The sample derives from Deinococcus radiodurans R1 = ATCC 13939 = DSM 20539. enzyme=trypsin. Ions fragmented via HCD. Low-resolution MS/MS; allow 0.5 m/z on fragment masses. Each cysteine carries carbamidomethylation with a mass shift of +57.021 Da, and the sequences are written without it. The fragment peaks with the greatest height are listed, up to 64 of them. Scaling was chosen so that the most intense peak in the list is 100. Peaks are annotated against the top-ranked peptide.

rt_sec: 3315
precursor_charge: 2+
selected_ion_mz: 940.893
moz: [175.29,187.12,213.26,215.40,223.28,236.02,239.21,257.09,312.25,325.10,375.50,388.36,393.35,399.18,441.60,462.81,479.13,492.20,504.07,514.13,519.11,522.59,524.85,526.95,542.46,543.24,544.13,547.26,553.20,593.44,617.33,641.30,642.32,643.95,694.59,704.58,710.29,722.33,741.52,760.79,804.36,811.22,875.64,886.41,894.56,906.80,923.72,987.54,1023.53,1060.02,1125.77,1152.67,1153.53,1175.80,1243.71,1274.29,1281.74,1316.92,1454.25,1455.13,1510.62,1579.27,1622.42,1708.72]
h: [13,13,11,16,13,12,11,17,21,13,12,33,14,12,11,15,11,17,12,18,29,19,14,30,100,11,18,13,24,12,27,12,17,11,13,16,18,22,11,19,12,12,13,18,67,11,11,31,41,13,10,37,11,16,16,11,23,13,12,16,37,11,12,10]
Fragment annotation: y1 (175.29); y3 (393.35); y4 (522.59); y5 (593.44); y6 (722.33); y8 (894.56); y9 (1023.53); y10 (1152.67); y11 (1281.74); y14 (1510.62); b9 (987.54); a2 (215.40); y10 iso1 (1153.53)
Sequences that fit:
1. ELQGGDEEEGDEAEAFR [0.99]
Modified residues: none
Calculated monoisotopic mass: 1879.7708 Da
Bonds covered: 10 of 16
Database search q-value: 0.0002
Residues the ladder does not order: E1-Q3, G4-D6, G10-D11, A15-F16